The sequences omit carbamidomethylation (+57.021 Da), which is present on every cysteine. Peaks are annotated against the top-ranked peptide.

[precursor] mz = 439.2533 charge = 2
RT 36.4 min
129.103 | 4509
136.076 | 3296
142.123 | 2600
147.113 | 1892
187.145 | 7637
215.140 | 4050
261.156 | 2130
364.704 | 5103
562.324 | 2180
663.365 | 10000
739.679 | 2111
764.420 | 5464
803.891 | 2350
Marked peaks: y1 +K (147.113) | y2 +N (261.156) | y5 +TSL (562.324) | y6 +T (663.365) | y7 +T (764.420) | b2 +LT (215.140) | y1-H2O (129.103) | a2 (187.145)
Leading candidate: LTTTSLNK - 99%
PTMs: none
Precursor mass error: +0.5 ppm
Cleavages seen: 5 of 7
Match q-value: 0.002
Protein: DNA topoisomerase I, mitochondrial (TOP1MT, Q969P6)
Organism: Homo sapiens
Residues the ladder does not order: T4-L6

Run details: The biological material was derived from Homo sapiens. Peptides were produced with trypsin as the protease. The mass spectrometer used was Orbitrap Exploris 480, with HCD as the fragmentation method.